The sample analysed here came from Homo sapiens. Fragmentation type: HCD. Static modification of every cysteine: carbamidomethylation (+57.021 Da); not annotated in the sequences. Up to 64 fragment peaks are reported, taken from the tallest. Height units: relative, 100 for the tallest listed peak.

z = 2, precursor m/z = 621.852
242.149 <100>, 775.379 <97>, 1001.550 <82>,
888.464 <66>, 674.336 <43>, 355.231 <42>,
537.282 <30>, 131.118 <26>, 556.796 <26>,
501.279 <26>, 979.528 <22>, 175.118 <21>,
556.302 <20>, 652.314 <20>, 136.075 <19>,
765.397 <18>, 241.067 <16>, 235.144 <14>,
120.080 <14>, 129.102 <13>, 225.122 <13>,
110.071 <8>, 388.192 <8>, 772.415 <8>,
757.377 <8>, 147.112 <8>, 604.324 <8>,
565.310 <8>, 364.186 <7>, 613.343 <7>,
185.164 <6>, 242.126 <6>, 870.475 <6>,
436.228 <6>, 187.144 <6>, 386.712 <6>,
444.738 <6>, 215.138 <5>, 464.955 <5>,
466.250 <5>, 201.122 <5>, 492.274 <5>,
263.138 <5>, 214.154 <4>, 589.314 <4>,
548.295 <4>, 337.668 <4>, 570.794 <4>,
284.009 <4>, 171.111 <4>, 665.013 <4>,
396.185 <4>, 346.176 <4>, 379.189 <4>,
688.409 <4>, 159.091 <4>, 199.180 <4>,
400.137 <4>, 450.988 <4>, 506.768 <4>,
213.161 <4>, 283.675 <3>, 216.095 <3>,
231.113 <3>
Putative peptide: LQLLTHTFNR - 99%
PTMs: none
Molecular formula: C56H91N17O15
Calculated mass: 1241.6881 Da
Intensity explained: 70%
Source protein: Kinesin-like protein KIF1B (KIF1B, O60333)
Species: Homo sapiens
Measured neutral mass: 1241.689 Da
Order taken from the database: F8-N9
Fragment assignments:
m/z 175.118: y1
m/z 436.228: y3
m/z 537.282: y4
m/z 674.336: y5
m/z 337.668: y5^2
m/z 775.379: y6
m/z 388.192: y6^2
m/z 888.464: y7
m/z 444.738: y7^2
m/z 1001.550: y8
m/z 501.279: y8^2
m/z 565.310: y9^2
m/z 242.149: b2
m/z 355.231: b3
m/z 757.377: y6-H2O
m/z 379.189: y6-H2O^2
m/z 492.274: y8-H2O^2
m/z 556.302: y9-H2O^2
m/z 556.796: y9-NH3^2
m/z 225.122: b2-NH3
m/z 688.409: b6-H2O
m/z 214.154: a2
m/z 613.343: precursor-NH3^2
m/z 187.144: int LT-CO
m/z 215.138: int LT
m/z 110.071: immonium H
m/z 120.080: immonium F